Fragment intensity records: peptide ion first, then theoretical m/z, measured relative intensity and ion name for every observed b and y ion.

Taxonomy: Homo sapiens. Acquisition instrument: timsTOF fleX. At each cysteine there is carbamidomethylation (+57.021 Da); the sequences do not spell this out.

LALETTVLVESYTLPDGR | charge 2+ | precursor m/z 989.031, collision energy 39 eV
444.2201 74 y4
528.3028 60 b5
557.3042 49 y5
629.3505 63 b6
658.3519 100 y6
728.4189 76 b7
821.4152 23 y7
841.5029 32 b8
940.5714 43 b9
1037.4899 40 y9
1069.6140 46 b10
1136.5582 30 y10
1249.6423 25 y11
1348.7107 24 y12
1449.7584 24 y13

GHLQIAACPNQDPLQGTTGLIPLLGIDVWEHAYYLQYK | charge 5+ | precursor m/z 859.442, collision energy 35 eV
436.2303 64 b4
549.3143 8 b5
620.3515 23 b6
691.3886 53 b7
851.4193 45 b8
864.4250 75 y13^2+
892.9358 49 y14^2+
949.4778 42 y15^2+
951.9600 39 b18^2+
980.4707 85 b19^2+
1037.0127 100 b20^2+
1054.5463 48 y17^2+
1062.5149 41 b10
1085.5415 46 y8
1093.5548 48 b21^2+
1167.6302 19 y19^2+

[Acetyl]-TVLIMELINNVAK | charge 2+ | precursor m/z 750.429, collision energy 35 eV
356.2180 61 b3
431.2613 81 y4
469.3021 87 b4
545.3042 100 y5
600.3425 79 b5
658.3882 88 y6
729.3851 24 b6
771.4723 96 y7
842.4692 57 b7
900.5149 67 y8
955.5533 11 b8
1031.5554 62 y9
1144.6394 81 y10
1353.7446 35 b12

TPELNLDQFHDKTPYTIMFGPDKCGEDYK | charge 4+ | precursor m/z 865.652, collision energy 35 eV
555.2773 60 b5
556.2399 30 y9^2+
584.7506 60 y10^2+
668.3614 53 b6
719.8517 75 b12^2+
783.3883 44 b7
818.9019 55 b14^2+
911.4469 11 b8
960.9290 100 y16^2+
1058.5153 80 b9
1073.0197 60 b18^2+
1075.5002 62 y18^2+
1133.0138 54 y19^2+
1146.5540 61 b19^2+
1168.4939 51 y10
1315.5624 51 y11

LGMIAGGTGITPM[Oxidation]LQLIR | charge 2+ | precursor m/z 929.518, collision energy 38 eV
415.2374 33 b4
486.2745 28 b5
529.3456 33 y4
543.2960 5 b6
600.3174 23 b7
642.4297 25 y5
701.3651 24 b8
758.3865 13 b9
871.4706 100 b10
886.5179 47 y7
972.5183 5 b11
987.5656 27 y8
1100.6497 13 y9
1157.6711 30 y10
1372.7617 12 y13
1443.7988 8 y14

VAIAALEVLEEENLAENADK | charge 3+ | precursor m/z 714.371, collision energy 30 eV
426.2711 66 b5
447.2198 73 y4
539.3552 30 b6
566.7595 52 y10^2+
576.2624 22 y5
631.2808 63 y11^2+
647.2995 60 y6
668.3978 53 b7
687.8228 63 y12^2+
737.3570 32 y13^2+
760.3835 20 y7
767.4662 35 b8
858.4203 100 y15^2+
874.4265 43 y8
880.5502 22 b9
893.9389 34 y16^2+
929.4575 29 y17^2+
1003.4691 20 y9
1009.5928 48 b10
1021.5181 32 y19^2+
1132.5117 30 y10
1138.6354 28 b11
1261.5543 7 y11
1374.6383 21 y12
1381.7209 7 b13

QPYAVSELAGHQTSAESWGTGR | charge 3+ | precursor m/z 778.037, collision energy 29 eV
333.1881 63 y3
390.2096 56 y4
576.2889 63 y5
663.3209 41 y6
687.3133 46 y13^2+
722.8318 78 y14^2+
735.3546 53 b14^2+
779.3738 71 y15^2+
792.3635 46 y7
843.8951 55 y16^2+
863.4006 30 y8
887.4112 100 y17^2+
888.4462 68 b8
936.9454 33 y18^2+
950.4326 24 y9
1051.4803 10 y10
1053.9956 60 y20^2+
1179.5389 58 y11
1444.6564 44 y14

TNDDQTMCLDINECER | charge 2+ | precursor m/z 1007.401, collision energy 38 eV
446.1518 53 b4
464.1922 60 y3
593.2348 41 y4
707.2777 49 y5
806.2985 27 b7
820.3618 62 y6
935.3887 70 y7
966.3292 25 b8
1079.4132 100 b9
1208.5034 10 y9
1307.5242 11 b11
1339.5439 52 y10
1568.6501 28 y12

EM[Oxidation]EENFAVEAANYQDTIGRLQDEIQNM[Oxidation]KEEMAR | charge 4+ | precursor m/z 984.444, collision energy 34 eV
535.1705 100 b4
697.8238 90 y11^2+
867.3189 51 b7
1095.4299 32 b9
1271.0636 29 b22^2+